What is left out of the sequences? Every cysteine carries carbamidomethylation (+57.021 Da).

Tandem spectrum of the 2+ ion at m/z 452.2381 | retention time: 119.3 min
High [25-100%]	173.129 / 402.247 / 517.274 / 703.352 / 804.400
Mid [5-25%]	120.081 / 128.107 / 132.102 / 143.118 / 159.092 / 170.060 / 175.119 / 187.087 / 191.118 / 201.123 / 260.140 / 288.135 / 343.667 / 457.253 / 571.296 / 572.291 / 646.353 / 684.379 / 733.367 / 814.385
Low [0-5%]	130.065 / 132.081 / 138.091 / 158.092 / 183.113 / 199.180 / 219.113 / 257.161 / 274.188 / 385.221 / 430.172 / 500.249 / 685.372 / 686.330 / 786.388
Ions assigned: y1+ (175.12); y2+ (274.19); y3+ (402.25); y4+ (517.27); y5+ (703.35); y6+ (804.40); b2+ (201.12); y1-NH3+ (158.09); y2-NH3+ (257.16); y3-NH3+ (385.22); y4-NH3+ (500.25); y5-NH3+ (686.33); y5-NH3++ (343.67); y6-H2O+ (786.39); b2-H2O+ (183.11); a2+ (173.13); int. TW-CO (260.14); int. TW (288.14); int. WDQ (430.17); Imm-W (159.09)
Leading candidate: VTWDQVR
Chance of being right: 99%
Alternative assignments: none found
Bonds covered: 6 of 6 | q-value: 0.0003 | Protein: Large ribosomal subunit protein uL11 (rplK, P9WHE5) | Residues: 102-108 | Organism: Mycobacterium tuberculosis

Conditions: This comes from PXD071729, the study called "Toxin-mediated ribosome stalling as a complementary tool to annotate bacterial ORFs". Derived from Mycobacterium tuberculosis H37Rv. The digesting enzyme was trypsin. The measurements were made on Orbitrap Eclipse.